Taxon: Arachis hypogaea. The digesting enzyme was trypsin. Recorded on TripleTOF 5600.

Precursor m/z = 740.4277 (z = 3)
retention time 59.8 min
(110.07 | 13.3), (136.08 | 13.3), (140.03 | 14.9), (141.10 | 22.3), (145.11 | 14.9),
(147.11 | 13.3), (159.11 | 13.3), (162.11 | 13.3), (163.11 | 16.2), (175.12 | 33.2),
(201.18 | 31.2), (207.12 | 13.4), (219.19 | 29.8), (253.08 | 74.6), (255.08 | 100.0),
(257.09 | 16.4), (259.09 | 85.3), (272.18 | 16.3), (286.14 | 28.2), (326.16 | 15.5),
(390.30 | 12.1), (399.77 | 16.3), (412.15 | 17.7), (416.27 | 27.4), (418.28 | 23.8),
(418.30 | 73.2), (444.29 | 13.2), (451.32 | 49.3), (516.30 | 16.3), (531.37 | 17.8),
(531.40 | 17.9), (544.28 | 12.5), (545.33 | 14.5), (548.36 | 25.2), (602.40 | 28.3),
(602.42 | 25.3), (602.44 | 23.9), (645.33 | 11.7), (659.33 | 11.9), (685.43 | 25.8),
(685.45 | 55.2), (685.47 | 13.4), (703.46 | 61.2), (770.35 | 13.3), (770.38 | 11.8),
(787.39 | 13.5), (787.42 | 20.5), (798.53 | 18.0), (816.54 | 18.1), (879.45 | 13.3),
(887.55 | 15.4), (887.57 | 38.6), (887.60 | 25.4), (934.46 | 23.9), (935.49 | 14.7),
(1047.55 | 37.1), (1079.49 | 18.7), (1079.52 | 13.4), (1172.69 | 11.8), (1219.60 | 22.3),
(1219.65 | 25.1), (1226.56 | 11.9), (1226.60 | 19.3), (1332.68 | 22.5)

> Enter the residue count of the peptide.
Peptide length = 18 residues.

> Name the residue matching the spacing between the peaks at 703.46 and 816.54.
The spacing of 113.08 matches leucine or isoleucine (L/I), whose residue mass is 113.08.

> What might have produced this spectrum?
[iTRAQ8plex]-LLATLALGDLFQNEGLAR - 99%

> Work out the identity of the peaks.
418.30 -> b1 | 703.46 -> b4 | 685.45 -> b4-H2O | 1047.55 -> y9 | 175.12 -> y1 | 286.14 -> internal LGD | 416.27 -> y4 | 887.60 -> b6 | 602.42 -> b3 | 934.46 -> y8 | 1332.68 -> y12 | 1219.60 -> y11 | 787.42 -> y7 | 816.54 -> b5 | 798.53 -> b5-H2O | 390.30 -> a1 | 770.38 -> y7-NH3

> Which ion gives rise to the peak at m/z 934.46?
Ion: y8. m/z: 934.46. Corresponds to the last 8 residues (FQNEGLAR), charge 1+.

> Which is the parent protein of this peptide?
C2 domain-containing protein (Ahy_B03g063448, A0A444ZXD0), residues 1867 to 1884 (other genes whose proteins hold it: 1).

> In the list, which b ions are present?
b1, b3, b4, b5 and b6.

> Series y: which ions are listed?
y1, y4, y7, y8, y9, y11 and y12.